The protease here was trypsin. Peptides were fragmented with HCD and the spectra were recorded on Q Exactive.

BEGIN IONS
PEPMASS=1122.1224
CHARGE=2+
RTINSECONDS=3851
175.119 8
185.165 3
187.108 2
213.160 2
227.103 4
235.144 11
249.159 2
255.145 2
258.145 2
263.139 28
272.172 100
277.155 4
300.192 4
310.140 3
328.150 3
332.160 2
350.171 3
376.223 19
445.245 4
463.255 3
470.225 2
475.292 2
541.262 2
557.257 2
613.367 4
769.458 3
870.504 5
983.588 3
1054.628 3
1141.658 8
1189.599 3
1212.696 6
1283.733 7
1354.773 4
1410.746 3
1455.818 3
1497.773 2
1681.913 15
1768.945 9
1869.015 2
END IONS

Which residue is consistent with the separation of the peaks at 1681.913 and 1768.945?
The residue matching the gap of 87.032 is serine (S), residue mass 87.032.

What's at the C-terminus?
Arginine, symbol R.

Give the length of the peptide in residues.
It contains 22 residues.

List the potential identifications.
{"VYLVSPETAAASAITGVLIDPR": 0.99}

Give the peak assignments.
y(1) (175.119) | y(2) (272.172) | y(5) (613.367) | y(7) (769.458) | y(8) (870.504) | y(9) (983.588) | y(10) (1054.628) | y(11) (1141.658) | y(12) (1212.696) | y(13) (1283.733) | y(14) (1354.773) | y(15) (1455.818) | y(17) (1681.913) | y(18) (1768.945) | b(2) (263.139) | b(3) (376.223) | b(4) (475.292) | y(2)-NH3 (255.145) | a(2) (235.144) | int. LV-CO (185.165) | int. VS (187.108) | int. LV (213.160) | int. PE (227.103) | int. YL-CO (249.159) | int. TGV (258.145) | int. YL (277.155) | int. LVS (300.192) | int. PET-H2O (310.140) | int. PET (328.150) | int. YLVS (463.255) | int. PETAA (470.225) | int. PETAAA (541.262)